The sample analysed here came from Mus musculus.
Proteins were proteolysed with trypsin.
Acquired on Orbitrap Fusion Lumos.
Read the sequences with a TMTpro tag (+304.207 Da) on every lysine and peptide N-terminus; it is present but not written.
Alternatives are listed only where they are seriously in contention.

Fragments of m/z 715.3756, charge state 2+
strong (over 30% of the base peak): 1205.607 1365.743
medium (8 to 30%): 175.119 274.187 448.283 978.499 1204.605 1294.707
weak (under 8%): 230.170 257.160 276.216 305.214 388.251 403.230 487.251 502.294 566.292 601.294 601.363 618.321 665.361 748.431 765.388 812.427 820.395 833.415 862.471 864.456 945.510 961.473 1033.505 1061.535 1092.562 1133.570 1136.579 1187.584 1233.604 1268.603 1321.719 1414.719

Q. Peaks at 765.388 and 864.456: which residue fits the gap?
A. With a residue mass of 99.068, valine (V) matches the gap of 99.068.

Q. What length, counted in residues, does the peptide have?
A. It contains 9 residues.

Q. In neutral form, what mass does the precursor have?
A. Computed: 1428.737 Da. Method: (m/z − 1.00728) × 2.

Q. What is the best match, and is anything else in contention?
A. M[Oxidation]NVFNTEVR (firm)

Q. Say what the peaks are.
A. y1 at 175.119, y2 at 274.187, y3 at 403.230, y5 at 618.321, y6 at 765.388, y7 at 864.456, y8 at 978.499, b2 at 566.292, b3 at 665.361, b4 at 812.427, y2-NH3 at 257.160, y4-NH3 at 487.251, y5-NH3 at 601.294, y8-NH3 at 961.473, b2-CH4SO at 502.294, b3-CH4SO at 601.363, b4-CH4SO at 748.431, b5-CH4SO at 862.471, b7-CH4SO at 1092.562, whole tag at 305.214

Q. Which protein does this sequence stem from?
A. Sarcoplasmic/endoplasmic reticulum calcium ATPase 1 (Atp2a1, Q8R429), residues 452 to 460.

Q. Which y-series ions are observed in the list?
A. y1, y2, y3, y5, y6, y7 and y8.

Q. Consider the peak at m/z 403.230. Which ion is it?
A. The ion observed at m/z 403.230 is y3. It represents the last 3 residues (EVR), charge 1+.